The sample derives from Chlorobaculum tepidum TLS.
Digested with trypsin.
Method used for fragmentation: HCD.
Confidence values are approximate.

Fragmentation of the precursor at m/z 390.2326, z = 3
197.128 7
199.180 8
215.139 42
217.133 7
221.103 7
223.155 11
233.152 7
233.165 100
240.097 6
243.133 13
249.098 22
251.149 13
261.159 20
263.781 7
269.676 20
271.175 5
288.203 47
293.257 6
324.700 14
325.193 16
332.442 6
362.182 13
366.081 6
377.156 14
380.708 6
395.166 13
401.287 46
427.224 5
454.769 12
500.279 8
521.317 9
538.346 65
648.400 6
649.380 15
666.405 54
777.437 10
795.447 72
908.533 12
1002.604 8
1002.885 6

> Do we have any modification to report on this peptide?
No, none.

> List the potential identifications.
1) LFLEQHILR	confident

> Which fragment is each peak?
m/z 215.139: int(LE-28)
m/z 223.155: int(HI-28)
m/z 233.165: a2
m/z 243.133: int(LE)
m/z 251.149: int(HI)
m/z 261.159: b2
m/z 269.676: y4^2+
m/z 271.175: y2-17
m/z 288.203: y2
m/z 325.193: y5-17^2+
m/z 377.156: int(EQH-18)
m/z 395.166: int(EQH)
m/z 401.287: y3
m/z 454.769: y7^2+
m/z 521.317: y4-17
m/z 538.346: y4
m/z 649.380: y5-17
m/z 666.405: y5
m/z 777.437: y6-18
m/z 795.447: y6
m/z 908.533: y7

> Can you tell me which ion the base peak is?
The ion a2 gives the peak at m/z 233.165; it corresponds to the first 2 residues (LF), charge 1+, minus CO.